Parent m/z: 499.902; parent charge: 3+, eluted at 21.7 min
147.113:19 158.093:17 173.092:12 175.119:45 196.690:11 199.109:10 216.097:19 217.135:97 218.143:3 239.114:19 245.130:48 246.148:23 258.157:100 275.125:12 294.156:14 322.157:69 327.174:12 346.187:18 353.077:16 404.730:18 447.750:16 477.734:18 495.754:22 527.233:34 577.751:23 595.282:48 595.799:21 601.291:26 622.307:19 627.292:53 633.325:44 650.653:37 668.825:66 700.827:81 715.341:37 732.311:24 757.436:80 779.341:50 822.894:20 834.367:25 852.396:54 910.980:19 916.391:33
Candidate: PFVTHHNDLDM(ox)R [0.99]
Modifications: oxidation on M11; Chemical formula: C64H96N20O20S; Monoisotopic mass: 1496.6830 Da; Matched intensity: 56%; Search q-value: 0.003; Neutral mass: 1496.684 Da
Fragment annotation: 258.157 [y2-64] | 217.135 [a2] | 700.827 [y11^2] | 322.157 [y2] | 668.825 [y11-64^2] | 852.396 [y7-64] | 627.292 [y10^2] | 779.341 [y6] | 245.130 [b2] | 175.119 [y1] | 715.341 [y6-64] | 527.233 [y8^2] | 916.391 [y7] | 577.751 [y9^2] | 158.093 [y1-17]

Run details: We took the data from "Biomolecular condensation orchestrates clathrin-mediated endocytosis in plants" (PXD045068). The sample was prepared from Arabidopsis thaliana. The study asks how the disordered TPLATE complex subunits AtEH1 and AtEH2 drive biomolecular condensation during clathrin-mediated endocytosis in plants. Proximity labelling with AtEH1 fused to TurboID in Arabidopsis cell suspension cultures identified proximal proteins, compared against a large set of TurboID experiments with unrelated baits. Conditions of this sample: strain: PSB-D; material: cell suspension culture. Digestion of the proteins employed trypsin. The mass spectrometer used for acquisition was Q Exactive.